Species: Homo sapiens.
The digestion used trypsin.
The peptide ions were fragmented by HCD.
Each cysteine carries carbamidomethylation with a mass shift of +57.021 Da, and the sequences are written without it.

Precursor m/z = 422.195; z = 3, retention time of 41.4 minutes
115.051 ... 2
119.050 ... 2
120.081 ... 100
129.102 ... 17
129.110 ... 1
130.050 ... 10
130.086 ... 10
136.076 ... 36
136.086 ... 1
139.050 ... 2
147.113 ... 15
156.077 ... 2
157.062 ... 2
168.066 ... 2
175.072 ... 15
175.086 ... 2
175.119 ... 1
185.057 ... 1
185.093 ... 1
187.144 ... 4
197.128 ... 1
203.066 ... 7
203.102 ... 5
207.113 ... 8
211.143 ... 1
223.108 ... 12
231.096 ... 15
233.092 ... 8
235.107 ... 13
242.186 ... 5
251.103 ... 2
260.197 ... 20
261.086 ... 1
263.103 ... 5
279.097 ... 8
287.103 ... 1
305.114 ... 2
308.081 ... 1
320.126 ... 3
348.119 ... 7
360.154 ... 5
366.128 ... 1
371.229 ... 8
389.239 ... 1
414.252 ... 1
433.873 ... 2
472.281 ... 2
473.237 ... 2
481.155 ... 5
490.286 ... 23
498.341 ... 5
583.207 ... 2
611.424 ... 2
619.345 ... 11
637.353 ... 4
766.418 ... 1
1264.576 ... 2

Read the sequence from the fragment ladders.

The 3+ precursor ion, m/z 422.195, has neutral mass 1263.563 Da.

y ions read from the C-terminal end; the starting point is water plus a proton (19.018):
y1 147.113: +128.095 = K
y2 260.197: +113.084 = L/I
y3 389.239: +129.042 = E
y4 490.286: +101.047 = T
y5 637.353: +147.067 = F
Difference between MH+ and the last y ion: 627.22 = unidentified residues

Start at 1.007 (a proton) and follow the b series from the N-terminus:
b2 203.066: +202.059 = possibly A + M, or D + S
b3 366.128: +163.062 = Y
b4 481.155: +115.027 = D

Given the precursor mass, the b ion at 481.155 and the y ion at 637.353 break bonds that are 147.07 apart: F

Together the steps give [202.059 Da]YDFFTELK, with each open stretch written as its mass. L = Leu or Ile.

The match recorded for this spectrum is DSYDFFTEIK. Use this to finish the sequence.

DS weighs 202.059, for the gap of 202.059.
Peptide mass: 1263.566 Da (calculated).

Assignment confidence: 99%
Fragment annotation:
mz,ion
120.081,imm(F)
129.102,y(1)-H2O
130.086,y(1)-NH3
136.076,imm(Y)
147.113,y(1)
175.072,a(2)
185.057,b(2)-H2O
203.066,b(2)
203.102,internal TE-CO
223.108,internal SY-CO
231.096,internal TE
233.092,internal SY-H2O
235.107,internal DF-CO
242.186,y(2)-H2O
251.103,internal SY
260.197,y(2)
263.103,internal DF
279.097,internal YD
348.119,b(3)-H2O
366.128,b(3)
371.229,y(3)-H2O
389.239,y(3)
472.281,y(4)-H2O
481.155,b(4)
490.286,y(4)
619.345,y(5)-H2O
637.353,y(5)
766.418,y(6)-H2O
1264.576,prec